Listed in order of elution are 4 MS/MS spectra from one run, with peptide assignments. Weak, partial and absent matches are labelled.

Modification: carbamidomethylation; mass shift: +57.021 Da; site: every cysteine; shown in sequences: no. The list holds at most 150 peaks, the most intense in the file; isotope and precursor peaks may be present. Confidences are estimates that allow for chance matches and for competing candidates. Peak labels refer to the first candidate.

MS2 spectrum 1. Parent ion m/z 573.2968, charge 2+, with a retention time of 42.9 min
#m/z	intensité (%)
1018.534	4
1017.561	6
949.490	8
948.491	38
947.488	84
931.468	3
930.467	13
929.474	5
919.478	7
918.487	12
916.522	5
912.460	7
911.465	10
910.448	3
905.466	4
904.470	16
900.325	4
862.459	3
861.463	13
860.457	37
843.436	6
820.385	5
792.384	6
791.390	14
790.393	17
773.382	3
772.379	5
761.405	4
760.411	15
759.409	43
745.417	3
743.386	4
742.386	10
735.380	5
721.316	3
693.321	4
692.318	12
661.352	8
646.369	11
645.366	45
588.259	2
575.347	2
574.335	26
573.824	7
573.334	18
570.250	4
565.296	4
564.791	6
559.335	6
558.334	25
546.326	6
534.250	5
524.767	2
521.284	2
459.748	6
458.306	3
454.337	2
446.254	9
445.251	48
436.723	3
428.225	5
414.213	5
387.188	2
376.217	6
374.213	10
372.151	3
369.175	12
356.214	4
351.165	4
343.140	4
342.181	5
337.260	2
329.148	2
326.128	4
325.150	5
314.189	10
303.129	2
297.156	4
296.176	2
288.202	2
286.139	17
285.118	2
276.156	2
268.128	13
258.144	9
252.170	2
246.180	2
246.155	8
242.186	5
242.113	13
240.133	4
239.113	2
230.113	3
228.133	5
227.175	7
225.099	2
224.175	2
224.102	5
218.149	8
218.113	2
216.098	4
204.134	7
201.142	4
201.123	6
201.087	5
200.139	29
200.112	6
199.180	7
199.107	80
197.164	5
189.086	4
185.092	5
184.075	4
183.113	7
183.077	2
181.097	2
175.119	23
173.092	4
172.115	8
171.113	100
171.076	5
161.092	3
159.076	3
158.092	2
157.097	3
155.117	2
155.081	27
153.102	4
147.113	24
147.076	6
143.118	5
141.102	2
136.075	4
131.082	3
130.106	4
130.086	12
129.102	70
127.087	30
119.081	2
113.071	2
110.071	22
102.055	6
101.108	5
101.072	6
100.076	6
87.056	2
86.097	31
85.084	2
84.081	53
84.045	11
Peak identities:
m/z 175.119: y1+ +R
m/z 246.155: y2+ +A
m/z 374.213: y3+ +Q
m/z 445.251: y4+ +A
m/z 558.334: y5+ +I
m/z 645.366: y6+ +S
m/z 759.409: y7+ +N
m/z 860.457: y8+ +T
m/z 947.488: y9+ +S
m/z 1018.534: y10+ +A
m/z 199.107: b2+ +[+26.0157]-TA
m/z 286.139: b3+ +S
m/z 387.188: b4+ +T
m/z 588.259: b6+ +NS
m/z 772.379: b8+ +IA
m/z 158.092: y1-NH3+
m/z 428.225: y4-NH3+
m/z 742.386: y7-NH3+
m/z 843.436: y8-NH3+
m/z 929.474: y9-H2O+
m/z 930.467: y9-NH3+
m/z 181.097: b2-H2O+
m/z 268.128: b3-H2O+
m/z 369.175: b4-H2O+
m/z 570.250: b6-H2O+
m/z 100.076: a1+
m/z 171.113: a2+
m/z 258.144: a3+
m/z 131.082: internal AS-CO
m/z 159.076: internal AS
m/z 161.092: internal ST-CO
m/z 171.076: internal ST-H2O
m/z 183.113: internal SI-H2O
m/z 189.086: internal ST
m/z 201.123: internal SI
m/z 216.098: internal TN
m/z 285.118: internal STN-H2O
m/z 303.129: internal STN
m/z 84.045: immonium Q-NH3
m/z 86.097: immonium L/I
m/z 87.056: immonium N
m/z 101.072: immonium Q
m/z 172.115: a2+ 13C
m/z 200.112: b2+ 13C
m/z 446.254: y4+ 13C
m/z 559.335: y5+ 13C
m/z 646.369: y6+ 13C
m/z 743.386: y7-NH3+ 13C
m/z 760.411: y7+ 13C
m/z 773.382: b8+ 13C
m/z 861.463: y8+ 13C
m/z 862.459: y8+ 13C2
m/z 931.468: y9-NH3+ 13C
m/z 948.491: y9+ 13C
m/z 949.490: y9+ 13C2
Candidate: [+26.0157]-TASTNSIAQAR
Certainty: 70%

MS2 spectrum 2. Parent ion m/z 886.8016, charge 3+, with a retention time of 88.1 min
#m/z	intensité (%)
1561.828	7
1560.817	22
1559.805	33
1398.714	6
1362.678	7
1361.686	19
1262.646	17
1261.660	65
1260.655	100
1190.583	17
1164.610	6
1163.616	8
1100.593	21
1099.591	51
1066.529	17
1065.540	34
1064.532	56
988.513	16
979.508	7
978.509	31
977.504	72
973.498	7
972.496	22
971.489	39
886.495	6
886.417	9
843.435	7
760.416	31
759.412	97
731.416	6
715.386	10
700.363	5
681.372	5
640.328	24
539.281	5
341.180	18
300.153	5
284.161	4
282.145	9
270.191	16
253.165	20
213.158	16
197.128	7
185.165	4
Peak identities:
m/z 977.504: y9+
m/z 1064.532: y10+ +S
m/z 1163.616: y11+ +V
m/z 1260.655: y12+ +P
m/z 1361.686: y13+ +T
m/z 1559.805: y15+ +PT
m/z 270.191: b2+ +LR
m/z 759.412: b6+
m/z 971.489: b8+ +PD
m/z 1099.591: b9+ +K
m/z 1398.714: b12+ +PTT
m/z 253.165: b2-NH3+
m/z 731.416: a6+
m/z 197.128: internal PV
m/z 282.145: internal PTT-H2O
m/z 284.161: internal PVS
m/z 300.153: internal PTT
m/z 341.180: internal PDK
m/z 539.281: internal PDKPT
m/z 640.328: internal PDKPTT
m/z 760.416: b6+ 13C
m/z 972.496: b8+ 13C
m/z 973.498: b8+ 13C2
m/z 978.509: y9+ 13C
m/z 979.508: y9+ 13C2
m/z 1065.540: y10+ 13C
m/z 1100.593: b9+ 13C
m/z 1164.610: y11+ 13C
m/z 1261.660: y12+ 13C
m/z 1362.678: y13+ 13C
m/z 1560.817: y15+ 13C
m/z 1561.828: y15+ 13C2
Candidate: LRYPTQPDKPTTPVSPSASRPSLY
Certainty: 90%
Modified residues: none
Error: +0.6 ppm
Bonds covered: 9 of 23
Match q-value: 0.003
Order not shown by the fragments: L1-R2, Y3-Q6, P7-D8, P10-T11, P16-Y24

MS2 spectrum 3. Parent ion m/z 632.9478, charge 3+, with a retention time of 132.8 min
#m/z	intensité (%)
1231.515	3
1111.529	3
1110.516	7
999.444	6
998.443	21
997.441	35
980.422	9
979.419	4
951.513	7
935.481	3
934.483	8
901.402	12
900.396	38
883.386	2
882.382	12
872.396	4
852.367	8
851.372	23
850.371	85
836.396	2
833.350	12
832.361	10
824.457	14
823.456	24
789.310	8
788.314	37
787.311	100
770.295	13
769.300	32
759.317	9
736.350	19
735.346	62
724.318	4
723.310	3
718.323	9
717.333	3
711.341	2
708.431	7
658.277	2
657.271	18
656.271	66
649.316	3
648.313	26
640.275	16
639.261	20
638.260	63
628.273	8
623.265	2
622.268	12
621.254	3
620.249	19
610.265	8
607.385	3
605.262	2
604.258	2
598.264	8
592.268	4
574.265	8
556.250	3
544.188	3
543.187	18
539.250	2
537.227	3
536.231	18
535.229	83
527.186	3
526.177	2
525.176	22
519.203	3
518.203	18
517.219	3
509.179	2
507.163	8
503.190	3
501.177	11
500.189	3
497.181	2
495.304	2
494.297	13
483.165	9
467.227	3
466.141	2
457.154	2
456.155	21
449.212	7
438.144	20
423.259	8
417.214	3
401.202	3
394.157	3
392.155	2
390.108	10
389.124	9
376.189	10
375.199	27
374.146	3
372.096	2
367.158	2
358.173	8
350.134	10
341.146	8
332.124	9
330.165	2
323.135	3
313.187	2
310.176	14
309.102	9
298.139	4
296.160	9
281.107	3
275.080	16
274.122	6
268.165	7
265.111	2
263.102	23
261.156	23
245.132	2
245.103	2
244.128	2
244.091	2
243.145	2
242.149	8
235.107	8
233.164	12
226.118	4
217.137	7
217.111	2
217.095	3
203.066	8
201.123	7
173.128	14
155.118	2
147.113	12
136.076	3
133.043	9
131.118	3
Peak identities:
m/z 147.113: y1+ +K
m/z 261.156: y2+ +N
m/z 375.199: y3+ +N
m/z 535.229: y4+ +C
m/z 648.313: y5+ +I
m/z 735.346: y6+ +S
m/z 850.371: y7+ +D
m/z 997.441: y8+ +F
m/z 1110.516: y9+ +L
m/z 456.155: b3+ +[+42.0106]-M[+15.9949]HE
m/z 543.187: b4+ +S
m/z 656.271: b5+ +L
m/z 787.311: b6+ +M
m/z 394.157: b6++
m/z 900.396: b7+ +L
m/z 243.145: y2-H2O+
m/z 244.128: y2-NH3+
m/z 358.173: y3-NH3+
m/z 517.219: y4-H2O+
m/z 518.203: y4-NH3+
m/z 717.333: y6-H2O+
m/z 718.323: y6-NH3+
m/z 832.361: y7-H2O+
m/z 833.350: y7-NH3+
m/z 980.422: y8-NH3+
m/z 309.102: b2-H2O+
m/z 392.155: b3-CH4SO+
m/z 438.144: b3-H2O+
m/z 525.176: b4-H2O+
m/z 638.260: b5-H2O+
m/z 723.310: b6-CH4SO+
m/z 769.300: b6-H2O+
m/z 836.396: b7-CH4SO+
m/z 882.382: b7-H2O+
m/z 1231.515: b10-H2O+
m/z 628.273: a5+
m/z 759.317: a6+
m/z 872.396: a7+
m/z 173.128: internal SL-CO
m/z 201.123: internal SL
m/z 203.066: internal DS
m/z 217.137: internal LM-CO
m/z 235.107: internal FD-CO
m/z 245.132: internal LM
m/z 263.102: internal FD
m/z 274.122: internal IC
m/z 275.080: internal CN
m/z 330.165: internal ESL
m/z 332.124: internal FDS-H2O
m/z 350.134: internal FDS
m/z 376.189: internal LFD
m/z 389.124: internal CNN
m/z 467.227: internal HESL
m/z 133.043: immonium C(cam)
m/z 457.154: b3+ 13C
m/z 519.203: y4-NH3+ 13C
m/z 526.177: b4-H2O+ 13C
m/z 536.231: y4+ 13C
m/z 544.188: b4+ 13C
m/z 639.261: b5-H2O+ 13C
m/z 649.316: y5+ 13C
m/z 657.271: b5+ 13C
m/z 658.277: b5+ 13C2
m/z 736.350: y6+ 13C
m/z 788.314: b6+ 13C
m/z 789.310: b6+ 13C2
m/z 851.372: y7+ 13C
m/z 883.386: b7-H2O+ 13C
m/z 901.402: b7+ 13C
m/z 998.443: y8+ 13C
m/z 999.444: y8+ 13C2
m/z 1111.529: y9+ 13C
Candidate: [+42.0106]-M[+15.9949]HESLMLFDSICNNK
Certainty: 90%
Modified residues: acetylation on the N-terminus and oxidation on M1
Error: -0.0 ppm
Bonds covered: 12 of 14
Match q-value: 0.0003
Order not shown by the fragments: M1-E3

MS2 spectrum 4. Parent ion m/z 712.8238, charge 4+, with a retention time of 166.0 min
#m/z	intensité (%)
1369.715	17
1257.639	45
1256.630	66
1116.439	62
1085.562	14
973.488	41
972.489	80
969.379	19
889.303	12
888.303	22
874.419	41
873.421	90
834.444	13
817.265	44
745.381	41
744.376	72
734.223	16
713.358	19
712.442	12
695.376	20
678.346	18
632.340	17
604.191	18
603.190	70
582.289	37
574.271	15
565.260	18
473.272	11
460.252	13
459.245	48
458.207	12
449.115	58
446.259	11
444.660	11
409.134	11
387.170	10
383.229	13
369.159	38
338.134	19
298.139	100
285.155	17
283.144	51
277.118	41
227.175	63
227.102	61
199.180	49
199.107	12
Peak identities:
m/z 459.245: y3+ +FHR
m/z 574.271: y4+ +D
m/z 744.376: y6+ +GL
m/z 873.421: y7+ +E
m/z 972.489: y8+ +V
m/z 1085.562: y9+ +L
m/z 1256.630: y11+ +GN
m/z 1369.715: y12+ +L
m/z 449.115: b3+ +[+42.0106]-MCD
m/z 603.190: b5+ +PG
m/z 734.223: b6+ +M
m/z 817.265: b7-H2O+
m/z 888.303: b8-H2O+
m/z 199.107: internal EP-CO
m/z 227.102: internal EP
m/z 277.118: internal FE
m/z 285.155: internal LGN
m/z 298.139: internal PEA
m/z 387.170: internal PGMT
m/z 458.207: internal PGMTA
m/z 582.289: internal PEALGN
m/z 460.252: y3+ 13C
m/z 604.191: b5+ 13C
m/z 745.381: y6+ 13C
m/z 874.419: y7+ 13C
m/z 889.303: b8-H2O+ 13C
m/z 973.488: y8+ 13C
m/z 1257.639: y11+ 13C
Candidate: [+42.0106]-MCDPGMTAFEPEALGNLVEGLDFHR
Certainty: 40%

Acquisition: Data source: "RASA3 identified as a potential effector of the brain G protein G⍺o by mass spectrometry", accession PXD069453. The sample comes from Mus musculus. The study asks whether activated Gαo directly binds effector proteins in the brain. Gαo complexes were immunopurified from mouse brain lysates pretreated with GDP or GTPγS, with control IgG immunoprecipitations as negative controls, in triplicate, and analysed by LC-MS/MS to find proteins enriched with active Gαo. Peptides were produced with trypsin as the protease. Spectrometer: Q Exactive Plus.